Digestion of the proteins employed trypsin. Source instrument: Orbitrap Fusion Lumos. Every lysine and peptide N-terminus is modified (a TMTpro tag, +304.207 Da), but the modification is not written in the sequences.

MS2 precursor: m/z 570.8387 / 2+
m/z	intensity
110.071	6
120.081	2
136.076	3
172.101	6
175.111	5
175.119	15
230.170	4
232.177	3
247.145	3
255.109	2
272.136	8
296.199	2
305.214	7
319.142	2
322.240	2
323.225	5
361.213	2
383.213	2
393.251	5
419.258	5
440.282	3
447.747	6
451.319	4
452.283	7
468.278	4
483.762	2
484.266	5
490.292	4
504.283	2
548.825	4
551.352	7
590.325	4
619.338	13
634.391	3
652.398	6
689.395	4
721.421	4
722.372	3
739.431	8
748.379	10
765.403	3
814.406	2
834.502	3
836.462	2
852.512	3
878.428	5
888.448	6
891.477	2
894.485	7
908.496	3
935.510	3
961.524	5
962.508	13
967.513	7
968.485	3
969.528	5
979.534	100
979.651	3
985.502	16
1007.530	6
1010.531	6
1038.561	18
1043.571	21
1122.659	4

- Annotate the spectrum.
  175.12 y1 +R; 590.33 y5; 689.40 y6 +V; 452.28 b1 +F; 551.35 b2 +V; 652.40 b3 +T; 739.43 b4 +S; 852.51 b5 +I; 272.14 y2-NH3; 634.39 b3-H2O; 721.42 b4-H2O; 834.50 b5-H2O; 120.08 Imm-F; 305.21 cleaved tag

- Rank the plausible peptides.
  FVTSINR [0.99]

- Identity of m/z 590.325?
  The m/z 590.325 peak is y5, meaning the last 5 residues (TSINR), charge 1+.

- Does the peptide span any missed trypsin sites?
  No missed cleavages.